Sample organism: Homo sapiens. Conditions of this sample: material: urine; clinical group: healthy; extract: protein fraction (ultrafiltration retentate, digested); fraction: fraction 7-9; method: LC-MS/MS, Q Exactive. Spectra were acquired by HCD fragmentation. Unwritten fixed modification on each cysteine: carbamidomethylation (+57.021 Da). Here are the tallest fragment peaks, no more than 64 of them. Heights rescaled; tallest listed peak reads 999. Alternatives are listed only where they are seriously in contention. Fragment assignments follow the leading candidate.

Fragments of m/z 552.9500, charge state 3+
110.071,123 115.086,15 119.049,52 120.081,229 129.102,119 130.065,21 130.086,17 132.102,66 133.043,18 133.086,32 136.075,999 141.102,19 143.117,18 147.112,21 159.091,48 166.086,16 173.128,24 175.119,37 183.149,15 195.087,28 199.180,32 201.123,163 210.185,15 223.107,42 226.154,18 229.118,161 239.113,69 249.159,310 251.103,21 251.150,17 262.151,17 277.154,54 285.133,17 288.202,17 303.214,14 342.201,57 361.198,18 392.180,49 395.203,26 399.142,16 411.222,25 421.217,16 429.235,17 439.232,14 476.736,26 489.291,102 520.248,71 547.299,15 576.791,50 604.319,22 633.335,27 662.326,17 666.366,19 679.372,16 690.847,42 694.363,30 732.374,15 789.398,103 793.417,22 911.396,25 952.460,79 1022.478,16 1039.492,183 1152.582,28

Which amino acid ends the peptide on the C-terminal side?
K = lysine.

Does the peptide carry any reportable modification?
No modifications to list.

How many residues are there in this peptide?
13 residues.

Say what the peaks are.
ion	m/z
y1	147.112
y2	303.214
y3	489.291
y4	604.319
y5	732.374
y6	789.398
y6^2	395.203
y7	952.460
y7^2	476.736
y8	1039.492
y8^2	520.248
y9	1152.582
y9^2	576.791
y10^2	633.335
y11^2	690.847
b2	277.154
b3	392.180
y1-18	129.102
y1-17	130.086
a2	249.159
internal IS-28	173.128
internal IS	201.123
internal SY-28	223.107
internal LD	229.118
internal SY	251.103
internal LDL	342.201
internal DLIS	429.235
imm(Y)	136.075
imm(W)	159.091

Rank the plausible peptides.
1. YLDLISYGQDWRK (99%)

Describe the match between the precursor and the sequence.
theoretical_mz=552.9509; error=-1.6 ppm.

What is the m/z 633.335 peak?
Ion: y10^2. m/z: 633.335. Corresponds to the last 10 residues (LISYGQDWRK), charge 2+.

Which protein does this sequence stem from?
Beta-hexosaminidase subunit beta (HEXB, P07686), residues 450 to 462.